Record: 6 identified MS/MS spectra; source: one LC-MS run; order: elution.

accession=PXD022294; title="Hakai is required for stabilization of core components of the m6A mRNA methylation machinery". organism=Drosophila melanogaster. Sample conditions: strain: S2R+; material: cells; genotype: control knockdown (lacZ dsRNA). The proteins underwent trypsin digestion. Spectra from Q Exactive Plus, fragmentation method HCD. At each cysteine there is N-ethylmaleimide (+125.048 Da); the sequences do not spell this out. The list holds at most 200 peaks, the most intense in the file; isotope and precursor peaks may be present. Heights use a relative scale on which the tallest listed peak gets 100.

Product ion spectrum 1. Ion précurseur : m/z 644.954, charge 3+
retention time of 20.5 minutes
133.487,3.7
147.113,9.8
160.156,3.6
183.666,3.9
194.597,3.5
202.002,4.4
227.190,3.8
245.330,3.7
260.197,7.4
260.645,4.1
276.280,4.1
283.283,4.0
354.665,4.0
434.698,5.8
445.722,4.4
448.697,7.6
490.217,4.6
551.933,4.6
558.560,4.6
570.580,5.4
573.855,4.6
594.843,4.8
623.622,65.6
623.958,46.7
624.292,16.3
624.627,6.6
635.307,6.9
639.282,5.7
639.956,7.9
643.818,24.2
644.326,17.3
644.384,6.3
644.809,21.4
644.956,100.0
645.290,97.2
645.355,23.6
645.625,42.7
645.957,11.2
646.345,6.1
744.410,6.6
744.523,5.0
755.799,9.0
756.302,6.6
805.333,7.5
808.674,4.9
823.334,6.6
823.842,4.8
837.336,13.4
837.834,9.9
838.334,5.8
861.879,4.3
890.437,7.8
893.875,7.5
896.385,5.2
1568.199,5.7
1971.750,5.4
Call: SEEREQHM(+15.99)HNSEYLK
Confidence: fairly high, 90%
PTMs: oxidation on M8 | Share of listed intensity explained: 67% | Residues the ladder does not order: S1-H7, H9-E12
Identified fragments: 644.956 -> precursor^3, 645.290 -> precursor^3+i, 623.622 -> precursor-CH4SO^3, 623.958 -> precursor-CH4SO^3+i, 645.625 -> precursor^3+2i, 624.292 -> precursor-CH4SO^3+2i, 837.336 -> b13^2, 645.957 -> precursor^3+3i, 837.834 -> b13^2+i, 147.113 -> y1, 755.799 -> b12^2, 890.437 -> y7, 448.697 -> b7^2, 893.875 -> b14^2, 260.197 -> y2, 756.302 -> b12^2+i, 624.627 -> precursor-CH4SO^3+3i, 838.334 -> b13^2+2i, 639.282 -> precursor-NH3^3, 896.385 -> b7, 445.722 -> y7^2

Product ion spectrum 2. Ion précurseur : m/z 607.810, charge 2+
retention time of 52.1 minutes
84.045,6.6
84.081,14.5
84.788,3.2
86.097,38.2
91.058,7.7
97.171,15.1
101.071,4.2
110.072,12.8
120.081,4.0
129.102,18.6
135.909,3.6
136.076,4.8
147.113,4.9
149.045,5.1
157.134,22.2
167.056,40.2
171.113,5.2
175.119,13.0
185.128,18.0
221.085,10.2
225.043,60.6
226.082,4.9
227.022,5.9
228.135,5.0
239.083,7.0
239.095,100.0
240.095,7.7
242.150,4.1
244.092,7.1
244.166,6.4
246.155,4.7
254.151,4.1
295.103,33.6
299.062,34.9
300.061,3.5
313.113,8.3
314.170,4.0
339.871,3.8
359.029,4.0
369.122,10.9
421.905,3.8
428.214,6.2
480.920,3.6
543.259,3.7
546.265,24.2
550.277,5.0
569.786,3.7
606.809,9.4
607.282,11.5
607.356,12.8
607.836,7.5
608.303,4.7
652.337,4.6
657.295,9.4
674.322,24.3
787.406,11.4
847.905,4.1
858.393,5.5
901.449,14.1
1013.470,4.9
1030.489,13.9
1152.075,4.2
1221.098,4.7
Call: LAENLQGNEAR
Confidence: high, 99%
PTMs: none | Share of listed intensity explained: 28% | Taxon: Drosophila melanogaster | Residues the ladder does not order: L1-A2, G7-E9
Identified fragments: 86.097 -> imm(L/I), 674.322 -> y6, 546.265 -> y5, 157.134 -> a2, 185.128 -> b2, 901.449 -> y8, 1030.489 -> y9, 175.119 -> y1, 787.406 -> y7, 657.295 -> y6-NH3, 84.045 -> imm(E-H2O), 428.214 -> b4, 1013.470 -> y9-NH3, 246.155 -> y2, 101.071 -> imm(Q), 314.170 -> b3

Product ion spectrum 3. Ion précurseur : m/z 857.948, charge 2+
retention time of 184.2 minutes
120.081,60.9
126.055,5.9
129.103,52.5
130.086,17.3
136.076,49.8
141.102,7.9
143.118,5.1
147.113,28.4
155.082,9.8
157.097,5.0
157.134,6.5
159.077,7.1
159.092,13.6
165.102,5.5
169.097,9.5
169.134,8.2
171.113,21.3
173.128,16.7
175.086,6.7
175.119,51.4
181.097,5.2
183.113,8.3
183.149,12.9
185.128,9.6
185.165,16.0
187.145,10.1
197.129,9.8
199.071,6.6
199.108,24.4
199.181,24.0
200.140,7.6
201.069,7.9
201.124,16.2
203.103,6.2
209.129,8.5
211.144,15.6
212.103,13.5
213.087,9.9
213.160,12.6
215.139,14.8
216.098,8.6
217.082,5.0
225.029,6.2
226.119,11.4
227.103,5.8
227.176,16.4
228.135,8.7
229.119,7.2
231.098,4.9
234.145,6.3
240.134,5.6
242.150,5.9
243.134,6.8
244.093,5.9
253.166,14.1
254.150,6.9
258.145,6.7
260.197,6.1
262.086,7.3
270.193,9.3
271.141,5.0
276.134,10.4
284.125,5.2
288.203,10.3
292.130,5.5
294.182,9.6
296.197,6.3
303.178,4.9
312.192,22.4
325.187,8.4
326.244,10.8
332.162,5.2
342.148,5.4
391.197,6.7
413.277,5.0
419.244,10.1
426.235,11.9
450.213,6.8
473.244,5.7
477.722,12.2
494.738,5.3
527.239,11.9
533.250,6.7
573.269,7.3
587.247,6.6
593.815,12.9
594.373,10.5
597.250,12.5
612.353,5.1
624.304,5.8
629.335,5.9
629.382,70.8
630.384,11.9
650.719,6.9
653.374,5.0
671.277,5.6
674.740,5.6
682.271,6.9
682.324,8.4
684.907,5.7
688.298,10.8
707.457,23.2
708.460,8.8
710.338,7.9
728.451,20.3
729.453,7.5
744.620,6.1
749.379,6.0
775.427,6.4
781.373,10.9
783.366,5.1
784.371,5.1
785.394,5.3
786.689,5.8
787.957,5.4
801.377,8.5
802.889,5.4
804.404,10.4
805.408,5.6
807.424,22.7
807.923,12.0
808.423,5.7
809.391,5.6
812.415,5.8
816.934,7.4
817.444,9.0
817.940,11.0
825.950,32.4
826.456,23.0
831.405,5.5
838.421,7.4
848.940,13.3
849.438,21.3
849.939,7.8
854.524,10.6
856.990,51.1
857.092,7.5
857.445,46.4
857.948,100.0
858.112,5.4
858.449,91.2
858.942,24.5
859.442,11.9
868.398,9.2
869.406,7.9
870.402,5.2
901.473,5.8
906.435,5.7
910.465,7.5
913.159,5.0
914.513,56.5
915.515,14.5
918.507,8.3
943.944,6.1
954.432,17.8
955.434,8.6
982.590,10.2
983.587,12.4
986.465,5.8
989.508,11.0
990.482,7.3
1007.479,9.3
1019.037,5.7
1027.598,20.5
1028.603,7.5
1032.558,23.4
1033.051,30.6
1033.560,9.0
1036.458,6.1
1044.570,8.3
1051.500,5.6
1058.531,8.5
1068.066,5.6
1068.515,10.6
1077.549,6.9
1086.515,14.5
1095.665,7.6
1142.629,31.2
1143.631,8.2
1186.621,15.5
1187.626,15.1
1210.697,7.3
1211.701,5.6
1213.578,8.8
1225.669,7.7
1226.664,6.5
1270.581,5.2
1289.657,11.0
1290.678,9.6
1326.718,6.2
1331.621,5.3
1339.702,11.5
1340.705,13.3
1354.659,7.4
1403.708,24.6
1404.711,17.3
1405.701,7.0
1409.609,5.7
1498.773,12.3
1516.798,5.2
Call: TPINM(+15.99)DLGEVPIMLR
Confidence: high, 99%
PTMs: oxidation on M5 | Share of listed intensity explained: 38% | Taxon: Drosophila melanogaster | Residues the ladder does not order: G8-E9, P11-I12
Identified fragments: 857.948 -> precursor^2, 858.449 -> precursor^2+i, 629.382 -> y5, 914.513 -> y8, 175.119 -> y1, 825.950 -> precursor-CH4SO^2, 1142.629 -> y10, 1403.708 -> y12, 199.108 -> b2, 826.456 -> precursor-CH4SO^2+i, 807.424 -> y14^2, 312.192 -> b3, 171.113 -> a2, 849.438 -> precursor-NH3^2, 1027.598 -> y9, 728.451 -> y6, 1404.711 -> y12+i, 915.515 -> y8+i, 1086.515 -> b10, 1340.705 -> y12-CH4SO+i, 848.940 -> precursor-H2O^2, 1498.773 -> y13-H2O, 807.923 -> y14^2+i, 630.384 -> y5+i, 426.235 -> b4, 1339.702 -> y12-CH4SO, 1289.657 -> y11, 688.298 -> b6, 288.203 -> y2, 419.244 -> y3, 294.182 -> b3-H2O, 270.193 -> y2-H2O, 801.377 -> b7, 325.187 -> int(PIN), 1143.631 -> y10+i, 849.939 -> precursor-NH3^2+i, 1225.669 -> y11-CH4SO, 1028.603 -> y9+i, 729.453 -> y6+i, 573.269 -> b5, 587.247 -> int(PINM(+15.99)D), 1226.664 -> y11-CH4SO+i, 775.427 -> y14-CH4SO^2, 624.304 -> b6-CH4SO, 808.423 -> y14^2+2i, 671.277 -> b6-NH3, 1516.798 -> y13, 181.097 -> b2-H2O, 783.366 -> b7-H2O, 612.353 -> y5-NH3, 784.371 -> b7-H2O+i

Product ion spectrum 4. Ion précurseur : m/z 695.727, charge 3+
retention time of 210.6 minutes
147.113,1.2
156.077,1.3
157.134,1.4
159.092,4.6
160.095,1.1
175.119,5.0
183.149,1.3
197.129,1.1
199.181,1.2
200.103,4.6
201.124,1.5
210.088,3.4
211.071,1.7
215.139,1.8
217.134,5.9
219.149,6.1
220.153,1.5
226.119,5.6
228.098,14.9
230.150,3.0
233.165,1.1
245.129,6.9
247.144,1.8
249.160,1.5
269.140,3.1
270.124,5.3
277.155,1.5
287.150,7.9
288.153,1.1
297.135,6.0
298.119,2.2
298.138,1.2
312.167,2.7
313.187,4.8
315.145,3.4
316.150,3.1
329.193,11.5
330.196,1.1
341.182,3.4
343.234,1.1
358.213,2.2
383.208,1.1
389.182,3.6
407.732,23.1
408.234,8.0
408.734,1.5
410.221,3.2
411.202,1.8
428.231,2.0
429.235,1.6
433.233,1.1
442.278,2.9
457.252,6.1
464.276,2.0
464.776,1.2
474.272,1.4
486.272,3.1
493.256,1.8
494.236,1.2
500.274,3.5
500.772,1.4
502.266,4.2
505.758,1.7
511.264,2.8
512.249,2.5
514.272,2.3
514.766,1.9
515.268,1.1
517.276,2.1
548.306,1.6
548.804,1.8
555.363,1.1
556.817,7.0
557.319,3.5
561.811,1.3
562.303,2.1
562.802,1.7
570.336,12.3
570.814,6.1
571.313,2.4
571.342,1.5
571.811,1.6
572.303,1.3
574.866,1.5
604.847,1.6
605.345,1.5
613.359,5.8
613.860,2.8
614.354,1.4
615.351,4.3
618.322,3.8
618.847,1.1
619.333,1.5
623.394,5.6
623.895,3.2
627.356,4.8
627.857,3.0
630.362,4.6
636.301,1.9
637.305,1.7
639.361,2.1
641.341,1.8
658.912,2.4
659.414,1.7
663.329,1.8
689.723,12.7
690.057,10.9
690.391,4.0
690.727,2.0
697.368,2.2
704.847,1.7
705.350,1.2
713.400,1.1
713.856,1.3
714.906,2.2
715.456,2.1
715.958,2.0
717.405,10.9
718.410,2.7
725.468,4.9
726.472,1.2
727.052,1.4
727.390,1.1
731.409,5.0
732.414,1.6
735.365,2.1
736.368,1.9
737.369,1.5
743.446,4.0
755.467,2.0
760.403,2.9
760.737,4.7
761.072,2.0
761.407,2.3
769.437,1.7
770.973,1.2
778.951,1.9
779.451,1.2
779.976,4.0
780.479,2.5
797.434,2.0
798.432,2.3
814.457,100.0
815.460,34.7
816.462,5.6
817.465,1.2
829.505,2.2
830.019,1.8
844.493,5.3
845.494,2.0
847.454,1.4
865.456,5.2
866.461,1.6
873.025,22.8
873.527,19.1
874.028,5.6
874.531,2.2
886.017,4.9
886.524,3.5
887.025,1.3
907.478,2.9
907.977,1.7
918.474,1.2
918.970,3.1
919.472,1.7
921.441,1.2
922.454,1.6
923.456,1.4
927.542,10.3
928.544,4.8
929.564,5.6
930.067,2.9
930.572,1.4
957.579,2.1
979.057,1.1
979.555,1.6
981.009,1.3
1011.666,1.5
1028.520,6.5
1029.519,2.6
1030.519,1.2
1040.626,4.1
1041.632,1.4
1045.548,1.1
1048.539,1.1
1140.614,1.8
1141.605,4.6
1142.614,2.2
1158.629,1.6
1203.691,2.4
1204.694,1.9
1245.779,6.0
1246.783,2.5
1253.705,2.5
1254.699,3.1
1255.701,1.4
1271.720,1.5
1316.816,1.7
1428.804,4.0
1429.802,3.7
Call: QWITKPQYLLPFLQPGR
Confidence: high, 99%
PTMs: none | Share of listed intensity explained: 60% | Taxon: Drosophila melanogaster | Residues the ladder does not order: P6-Q7, P15-G16
Identified fragments: 814.457 -> y7, 815.460 -> y7+i, 407.732 -> y7^2, 689.723 -> precursor-H2O^3, 570.336 -> y5, 329.193 -> y3, 717.405 -> y6, 690.057 -> precursor-H2O^3+i, 927.542 -> y8, 408.234 -> y7^2+i, 287.150 -> a2, 245.129 -> int(PF), 1028.520 -> b8-NH3, 457.252 -> y4, 570.814 -> b9-H2O^2, 297.135 -> b2-H2O, 217.134 -> int(PF-CO), 226.119 -> int(PQ), 816.462 -> y7+2i, 865.456 -> b7-NH3, 175.119 -> y1, 886.017 -> y15^2, 928.544 -> y8+i, 627.356 -> b10-H2O^2, 1141.605 -> b9-NH3, 159.092 -> imm(W), 615.351 -> int(PQYLL), 502.266 -> int(PQYL), 1040.626 -> y9, 690.391 -> precursor-H2O^3+2i, 1428.804 -> y12, 1429.802 -> y12+i, 389.182 -> int(PQY), 886.524 -> y15^2+i, 315.145 -> b2, 410.221 -> b3-H2O, 486.272 -> int(PFLQ), 1254.699 -> b10-NH3, 627.857 -> b10-H2O^2+i, 230.150 -> int(TK), 511.264 -> b4-H2O, 312.167 -> y3-NH3, 718.410 -> y6+i, 1029.519 -> b8-NH3+i, 1253.705 -> b10-H2O, 512.249 -> b4-NH3, 571.313 -> b9-H2O^2+i, 1203.691 -> y10, 514.272 -> b8-H2O^2, 358.213 -> int(LPF), 298.119 -> b2-NH3, 1142.614 -> b9-NH3+i, 714.906 -> y12^2, 639.361 -> b5-H2O, 517.276 -> int(KPQY), 464.276 -> y8^2, 428.231 -> b3, 797.434 -> y7-NH3, 690.727 -> precursor-H2O^3+3i, 1204.694 -> y10+i, 514.766 -> b8-NH3^2, 778.951 -> y13^2, 411.202 -> b3-NH3, 1140.614 -> b9-H2O, 215.139 -> int(IT), 1158.629 -> b9, 866.461 -> b7-NH3+i, 571.811 -> b9-H2O^2+2i, 979.555 -> y16^2+i, 277.155 -> y5-NH3^2, 571.342 -> y5+i, 408.734 -> y7^2+2i, 1271.720 -> b10, 1041.632 -> y9+i, 1255.701 -> b10-NH3+i, 887.025 -> y15^2+2i, 464.776 -> y8^2+i, 298.138 -> b2-H2O+i, 1030.519 -> b8-NH3+2i, 817.465 -> y7+3i, 779.451 -> y13^2+i, 288.153 -> a2+i, 330.196 -> y3+i, 515.268 -> b8-NH3^2+i, 1045.548 -> b8, 979.057 -> y16^2, 160.095 -> imm(W)+i, 197.129 -> int(IT-H2O), 433.233 -> b7-NH3^2, 343.234 -> int(ITK)

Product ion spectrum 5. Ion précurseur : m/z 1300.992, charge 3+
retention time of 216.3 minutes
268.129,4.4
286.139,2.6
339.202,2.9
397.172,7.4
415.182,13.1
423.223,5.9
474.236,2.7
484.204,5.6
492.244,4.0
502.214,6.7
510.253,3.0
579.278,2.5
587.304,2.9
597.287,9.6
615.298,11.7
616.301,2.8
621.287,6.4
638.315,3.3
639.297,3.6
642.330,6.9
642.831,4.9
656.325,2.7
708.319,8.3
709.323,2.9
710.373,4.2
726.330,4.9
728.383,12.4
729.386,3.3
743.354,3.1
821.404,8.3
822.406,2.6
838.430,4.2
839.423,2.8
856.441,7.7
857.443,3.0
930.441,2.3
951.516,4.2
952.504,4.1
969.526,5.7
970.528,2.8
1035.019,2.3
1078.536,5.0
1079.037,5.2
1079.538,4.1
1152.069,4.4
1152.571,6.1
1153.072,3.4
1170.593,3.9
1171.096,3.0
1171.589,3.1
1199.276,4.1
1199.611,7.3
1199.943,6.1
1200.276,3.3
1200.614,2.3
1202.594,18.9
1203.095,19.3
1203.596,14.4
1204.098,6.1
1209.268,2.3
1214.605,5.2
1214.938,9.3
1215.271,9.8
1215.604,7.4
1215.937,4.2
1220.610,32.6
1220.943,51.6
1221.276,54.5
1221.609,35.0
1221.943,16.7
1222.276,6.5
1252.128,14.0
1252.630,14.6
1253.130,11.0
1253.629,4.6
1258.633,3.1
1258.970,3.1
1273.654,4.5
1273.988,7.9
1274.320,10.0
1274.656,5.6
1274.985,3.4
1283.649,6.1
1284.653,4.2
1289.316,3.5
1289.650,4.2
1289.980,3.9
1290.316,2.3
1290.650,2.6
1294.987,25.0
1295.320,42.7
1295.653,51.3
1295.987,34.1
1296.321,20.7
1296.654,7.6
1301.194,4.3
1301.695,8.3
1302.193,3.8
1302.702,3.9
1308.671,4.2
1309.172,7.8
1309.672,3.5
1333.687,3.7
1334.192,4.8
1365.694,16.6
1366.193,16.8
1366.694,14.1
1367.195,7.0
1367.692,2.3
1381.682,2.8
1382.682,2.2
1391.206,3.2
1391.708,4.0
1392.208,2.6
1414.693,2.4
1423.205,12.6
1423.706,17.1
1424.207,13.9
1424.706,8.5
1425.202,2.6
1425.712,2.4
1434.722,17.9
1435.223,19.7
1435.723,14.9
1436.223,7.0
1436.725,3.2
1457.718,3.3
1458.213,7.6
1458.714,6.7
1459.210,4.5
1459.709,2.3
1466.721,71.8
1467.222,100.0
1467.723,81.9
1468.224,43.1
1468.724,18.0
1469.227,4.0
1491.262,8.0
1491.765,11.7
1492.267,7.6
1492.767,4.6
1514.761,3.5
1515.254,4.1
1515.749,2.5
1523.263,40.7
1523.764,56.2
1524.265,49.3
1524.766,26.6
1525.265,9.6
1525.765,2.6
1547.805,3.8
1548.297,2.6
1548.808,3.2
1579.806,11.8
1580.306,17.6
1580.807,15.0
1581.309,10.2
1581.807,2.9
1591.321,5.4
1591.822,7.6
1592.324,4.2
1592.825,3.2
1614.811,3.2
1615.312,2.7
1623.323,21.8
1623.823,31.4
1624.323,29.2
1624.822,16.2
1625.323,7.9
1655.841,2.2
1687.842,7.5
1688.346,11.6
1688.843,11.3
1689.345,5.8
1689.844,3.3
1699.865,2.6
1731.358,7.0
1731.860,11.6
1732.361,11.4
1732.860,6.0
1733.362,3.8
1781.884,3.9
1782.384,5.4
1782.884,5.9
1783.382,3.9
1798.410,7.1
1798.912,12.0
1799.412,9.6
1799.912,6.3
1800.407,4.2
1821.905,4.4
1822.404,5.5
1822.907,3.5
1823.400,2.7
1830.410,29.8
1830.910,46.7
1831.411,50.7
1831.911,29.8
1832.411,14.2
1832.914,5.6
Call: QLPTSESLISDNLVTFSSIEELVDRNTYLLNM(+15.99)SR
Confidence: high, 99%
PTMs: oxidation on M32 | Share of listed intensity explained: 84% | Residues the ladder does not order: Q1-L2, S18-D24, R25-R34
Identified fragments: 1467.222 -> y25^2+i, 1467.723 -> y25^2+2i, 1466.721 -> y25^2, 1523.764 -> y26^2+i, 1221.276 -> y32^3+2i, 1220.943 -> y32^3+i, 1295.653 -> precursor-H2O^3+2i, 1831.411 -> y32^2+2i, 1524.265 -> y26^2+2i, 1830.910 -> y32^2+i, 1468.224 -> y25^2+3i, 1295.320 -> precursor-H2O^3+i, 1523.263 -> y26^2, 1221.609 -> y32^3+3i, 1295.987 -> precursor-H2O^3+3i, 1220.610 -> y32^3, 1623.823 -> y28^2+i, 1830.410 -> y32^2, 1831.911 -> y32^2+3i, 1624.323 -> y28^2+2i, 1524.766 -> y26^2+3i, 1294.987 -> precursor-H2O^3, 1623.323 -> y28^2, 1435.223 -> y25-CH4SO^2+i, 1203.095 -> y20^2+i, 1202.594 -> y20^2, 1434.722 -> y25-CH4SO^2, 1580.306 -> y27^2+i, 1423.706 -> y24^2+i, 1366.193 -> y23^2+i, 1365.694 -> y23^2, 1624.822 -> y28^2+3i, 1580.807 -> y27^2+2i, 1435.723 -> y25-CH4SO^2+2i, 1252.630 -> y21^2+i, 1203.596 -> y20^2+2i, 1366.694 -> y23^2+2i, 1252.128 -> y21^2, 1424.207 -> y24^2+2i, 415.182 -> int(PTSE), 1423.205 -> y24^2, 1798.912 -> y32-CH4SO^2+i, 1579.806 -> y27^2, 1491.765 -> y26-CH4SO^2+i, 615.298 -> int(PTSESL), 1688.346 -> y29^2+i, 1731.860 -> y30^2+i, 1732.361 -> y30^2+2i, 1688.843 -> y29^2+2i, 1253.130 -> y21^2+2i, 1581.309 -> y27^2+3i, 1799.412 -> y32-CH4SO^2+2i, 1424.706 -> y24^2+3i, 1491.262 -> y26-CH4SO^2, 1309.172 -> y22^2+i, 856.441 -> b8, 1458.213 -> y25-NH3^2, 1492.267 -> y26-CH4SO^2+2i, 1591.822 -> y28-CH4SO^2+i, 1687.842 -> y29^2, 1798.410 -> y32-CH4SO^2, 1731.358 -> y30^2, 1367.195 -> y23^2+3i, 1436.223 -> y25-CH4SO^2+3i, 642.330 -> y10^2, 502.214 -> int(PTSES), 1458.714 -> y25-NH3^2+i, 1799.912 -> y32-CH4SO^2+3i, 1204.098 -> y20^2+3i, 1283.649 -> y10, 1152.571 -> y19^2+i, 1732.860 -> y30^2+3i, 1782.884 -> y31^2+2i, 423.223 -> b4-NH3, 1689.345 -> y29^2+3i, 969.526 -> b9, 1822.404 -> y32-NH3^2+i, 1591.321 -> y28-CH4SO^2, 1782.384 -> y31^2+i, 1079.037 -> y18^2+i, 1078.536 -> y18^2, 726.330 -> b7-NH3, 642.831 -> y10^2+i, 1334.192 -> y23-CH4SO^2+i, 1492.767 -> y26-CH4SO^2+3i, 1253.629 -> y21^2+3i, 1459.210 -> y25-NH3^2+2i, 268.129 -> int(PTS-H2O), 1152.069 -> y19^2, 1821.905 -> y32-NH3^2, 1592.324 -> y28-CH4SO^2+2i, 1308.671 -> y22^2, 838.430 -> b8-H2O, 1284.653 -> y10+i, 951.516 -> b9-H2O, 1079.538 -> y18^2+2i, 952.504 -> b9-NH3, 1515.254 -> y26-NH3^2+i, 1391.708 -> y24-CH4SO^2+i, 492.244 -> int(NTYL), 1170.593 -> y20-CH4SO^2, 1783.382 -> y31^2+3i, 1781.884 -> y31^2, 1547.805 -> y27-CH4SO^2, 1333.687 -> y23-CH4SO^2, 639.297 -> b6-NH3, 1514.761 -> y26-NH3^2, 1822.907 -> y32-NH3^2+2i, 1309.672 -> y22^2+2i, 1153.072 -> y19^2+2i, 638.315 -> b6-H2O, 1457.718 -> y25-H2O^2, 1592.825 -> y28-CH4SO^2+3i, 1614.811 -> y28-NH3^2, 1548.808 -> y27-CH4SO^2+2i, 1391.206 -> y24-CH4SO^2, 1171.589 -> y20-CH4SO^2+2i, 743.354 -> b7, 857.443 -> b8+i, 510.253 -> b5-NH3, 1171.096 -> y20-CH4SO^2+i, 339.202 -> b3, 970.528 -> b9+i, 616.301 -> int(PTSESL)+i, 1381.682 -> b13-NH3, 1823.400 -> y32-NH3^2+3i, 656.325 -> b6, 1615.312 -> y28-NH3^2+i, 1392.208 -> y24-CH4SO^2+2i, 286.139 -> int(PTS), 1548.297 -> y27-CH4SO^2+i, 1515.749 -> y26-NH3^2+2i, 1414.693 -> y24-NH3^2, 1459.709 -> y25-NH3^2+3i, 1035.019 -> y17^2, 1382.682 -> b13-NH3+i, 1655.841 -> y29-CH4SO^2

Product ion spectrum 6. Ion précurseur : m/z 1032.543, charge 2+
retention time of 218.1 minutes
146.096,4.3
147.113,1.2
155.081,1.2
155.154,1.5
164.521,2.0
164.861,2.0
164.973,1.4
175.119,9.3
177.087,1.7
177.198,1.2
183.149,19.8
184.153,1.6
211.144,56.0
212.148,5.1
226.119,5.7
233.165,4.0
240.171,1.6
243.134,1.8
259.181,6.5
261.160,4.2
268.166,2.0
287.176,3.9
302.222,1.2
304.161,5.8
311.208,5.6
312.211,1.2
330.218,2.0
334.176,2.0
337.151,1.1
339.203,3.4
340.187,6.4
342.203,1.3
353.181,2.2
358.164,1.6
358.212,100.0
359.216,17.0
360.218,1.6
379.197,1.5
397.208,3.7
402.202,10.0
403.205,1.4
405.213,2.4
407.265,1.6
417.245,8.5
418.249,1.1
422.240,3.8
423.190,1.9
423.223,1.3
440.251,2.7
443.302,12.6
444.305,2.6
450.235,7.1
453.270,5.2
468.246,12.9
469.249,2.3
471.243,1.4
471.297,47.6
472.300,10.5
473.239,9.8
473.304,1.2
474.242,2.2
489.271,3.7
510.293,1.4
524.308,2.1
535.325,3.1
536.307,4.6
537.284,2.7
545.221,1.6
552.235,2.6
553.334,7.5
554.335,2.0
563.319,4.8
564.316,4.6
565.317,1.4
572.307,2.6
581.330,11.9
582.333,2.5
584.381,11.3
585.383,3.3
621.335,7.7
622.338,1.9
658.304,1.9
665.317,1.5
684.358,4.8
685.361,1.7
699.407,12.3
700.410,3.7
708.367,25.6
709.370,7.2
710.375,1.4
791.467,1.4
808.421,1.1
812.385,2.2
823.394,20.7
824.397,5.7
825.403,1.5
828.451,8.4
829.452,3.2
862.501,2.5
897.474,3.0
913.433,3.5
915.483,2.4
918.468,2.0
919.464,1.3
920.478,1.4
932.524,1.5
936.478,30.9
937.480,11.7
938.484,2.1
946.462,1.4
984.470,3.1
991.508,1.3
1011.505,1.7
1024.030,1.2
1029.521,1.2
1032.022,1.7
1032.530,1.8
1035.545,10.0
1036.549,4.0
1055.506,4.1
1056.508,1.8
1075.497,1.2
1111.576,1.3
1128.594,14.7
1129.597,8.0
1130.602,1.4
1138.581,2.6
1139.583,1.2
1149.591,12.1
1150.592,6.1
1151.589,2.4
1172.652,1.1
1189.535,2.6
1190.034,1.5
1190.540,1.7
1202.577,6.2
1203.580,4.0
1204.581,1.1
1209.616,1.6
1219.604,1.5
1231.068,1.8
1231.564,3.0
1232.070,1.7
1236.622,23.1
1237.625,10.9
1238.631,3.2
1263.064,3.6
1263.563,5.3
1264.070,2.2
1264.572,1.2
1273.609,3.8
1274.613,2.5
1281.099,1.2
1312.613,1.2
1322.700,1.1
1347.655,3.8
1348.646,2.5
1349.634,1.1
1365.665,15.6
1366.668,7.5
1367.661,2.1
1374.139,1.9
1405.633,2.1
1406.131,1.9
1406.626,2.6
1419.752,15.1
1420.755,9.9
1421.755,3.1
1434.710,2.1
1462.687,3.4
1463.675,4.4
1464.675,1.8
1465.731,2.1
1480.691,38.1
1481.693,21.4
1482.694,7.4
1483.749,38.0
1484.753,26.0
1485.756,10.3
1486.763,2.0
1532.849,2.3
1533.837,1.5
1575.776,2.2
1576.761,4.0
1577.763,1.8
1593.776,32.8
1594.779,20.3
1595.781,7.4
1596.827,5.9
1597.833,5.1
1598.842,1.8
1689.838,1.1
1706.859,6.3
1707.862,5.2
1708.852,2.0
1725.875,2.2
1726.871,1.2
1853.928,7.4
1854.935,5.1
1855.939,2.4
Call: AGPLELPLAFAATFIEM(+15.99)EK
Confidence: fairly high, 90%
PTMs: oxidation on M17 | Share of listed intensity explained: 20% | Taxon: Drosophila melanogaster | Residues the ladder does not order: A1-P3, P7-L8, M17-E18
Identified fragments: 1483.749 -> y13, 1484.753 -> y13+i, 1419.752 -> y13-CH4SO, 468.246 -> b5, 581.330 -> b6, 1485.756 -> y13+2i, 1420.755 -> y13-CH4SO+i, 553.334 -> a6, 450.235 -> b5-H2O, 1202.577 -> y10, 1596.827 -> y14, 226.119 -> b3, 311.208 -> a4, 1597.833 -> y14+i, 563.319 -> b6-H2O, 1055.506 -> y9, 1203.580 -> y10+i, 1273.609 -> y11, 913.433 -> y7, 339.203 -> b4, 1421.755 -> y13-CH4SO+2i, 984.470 -> y8, 440.251 -> a5, 552.235 -> y4, 1138.581 -> y10-CH4SO, 582.333 -> b6+i, 862.501 -> b9, 1274.613 -> y11+i, 469.249 -> b5+i, 1725.875 -> y15, 812.385 -> y6, 1465.731 -> y13-H2O, 1486.763 -> y13+3i, 554.335 -> a6+i, 423.190 -> y3, 1598.842 -> y14+2i, 1056.508 -> y9+i, 1209.616 -> y11-CH4SO, 665.317 -> y5, 791.467 -> b8, 920.478 -> y8-CH4SO, 991.508 -> y9-CH4SO, 1726.871 -> y15+i, 312.211 -> a4+i, 1139.583 -> y10-CH4SO+i, 147.113 -> y1, 1024.030 -> precursor-NH3^2, 1204.581 -> y10+2i, 1322.700 -> y12-CH4SO